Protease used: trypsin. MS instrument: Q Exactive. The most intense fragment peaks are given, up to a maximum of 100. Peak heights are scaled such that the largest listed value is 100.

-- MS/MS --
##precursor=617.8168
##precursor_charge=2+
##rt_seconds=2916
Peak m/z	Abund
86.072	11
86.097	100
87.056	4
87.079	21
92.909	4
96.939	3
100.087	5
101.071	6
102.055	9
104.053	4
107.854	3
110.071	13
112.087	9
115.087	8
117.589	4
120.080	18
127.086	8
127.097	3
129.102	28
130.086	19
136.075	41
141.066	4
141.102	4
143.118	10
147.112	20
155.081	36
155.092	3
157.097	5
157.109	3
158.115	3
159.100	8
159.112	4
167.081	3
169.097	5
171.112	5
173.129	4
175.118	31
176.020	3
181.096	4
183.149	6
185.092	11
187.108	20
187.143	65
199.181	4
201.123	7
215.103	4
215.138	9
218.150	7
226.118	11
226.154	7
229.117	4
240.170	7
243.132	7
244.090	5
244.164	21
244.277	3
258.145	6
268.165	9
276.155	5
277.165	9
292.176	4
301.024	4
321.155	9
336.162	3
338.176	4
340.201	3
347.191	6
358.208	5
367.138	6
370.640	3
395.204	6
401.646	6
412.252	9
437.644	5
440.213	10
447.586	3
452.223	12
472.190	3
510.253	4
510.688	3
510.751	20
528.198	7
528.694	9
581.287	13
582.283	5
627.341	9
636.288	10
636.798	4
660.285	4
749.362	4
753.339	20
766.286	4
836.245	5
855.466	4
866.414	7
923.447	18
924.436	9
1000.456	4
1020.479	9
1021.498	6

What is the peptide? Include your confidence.
TLPGIGDAYAEK
Conf.: 99%
Other candidates: none close

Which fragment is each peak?
y1 147.112
y2 276.155
y3 347.191
y4 510.253
y5 581.287
y7 753.339
y8 866.414
y9 923.447
y10(2+) 510.751
b2 215.138
y1-H2O 129.102
y1-NH3 130.086
y2-H2O 258.145
a2 187.143
internal-GDA 244.090
internal-LPG 268.165
internal-PGIGD 440.213
L/I immonium 86.097
E immonium 102.055
Y immonium 136.075

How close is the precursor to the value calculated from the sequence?
Error -4.1 ppm vs. calculated m/z 617.8193.

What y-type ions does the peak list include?
y1, y2, y3, y4, y5, y7, y8, y9 and y10.

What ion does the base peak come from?
m/z 86.097 is identified as L/I immonium, representing the immonium ion of leucine or isoleucine.

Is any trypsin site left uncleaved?
Count: 0.